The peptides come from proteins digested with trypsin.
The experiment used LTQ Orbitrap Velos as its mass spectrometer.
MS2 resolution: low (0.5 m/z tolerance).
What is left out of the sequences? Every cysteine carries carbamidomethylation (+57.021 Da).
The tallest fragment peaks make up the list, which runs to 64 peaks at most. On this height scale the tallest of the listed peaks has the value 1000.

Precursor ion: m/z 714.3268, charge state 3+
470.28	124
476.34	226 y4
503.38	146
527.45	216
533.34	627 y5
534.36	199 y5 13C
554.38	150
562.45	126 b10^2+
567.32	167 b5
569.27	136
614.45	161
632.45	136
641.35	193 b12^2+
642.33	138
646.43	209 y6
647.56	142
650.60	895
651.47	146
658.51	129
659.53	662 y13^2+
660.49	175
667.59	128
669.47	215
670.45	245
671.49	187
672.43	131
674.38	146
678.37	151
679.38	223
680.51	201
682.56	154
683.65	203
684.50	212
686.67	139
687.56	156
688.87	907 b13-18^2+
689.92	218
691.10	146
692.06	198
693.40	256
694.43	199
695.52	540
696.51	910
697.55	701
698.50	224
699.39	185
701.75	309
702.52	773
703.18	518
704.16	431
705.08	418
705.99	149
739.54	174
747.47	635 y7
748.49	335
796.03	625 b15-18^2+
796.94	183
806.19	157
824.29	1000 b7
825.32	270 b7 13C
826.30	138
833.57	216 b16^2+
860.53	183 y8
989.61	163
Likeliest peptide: M[Oxidation]M[Oxidation]SGQEQPDSGTITLGETVK (prob. 90%)
Mods: oxidation on M1 and oxidation on M2; Molecular formula: C86H145N23O36S2; Share of listed intensity explained: 33%; Bonds covered: 8 of 19; Measured neutral mass: 2139.959 Da; Order not fixed by the main ion series: M1-Q5, E6-Q7, P8-S10, G11-T12, E17-K20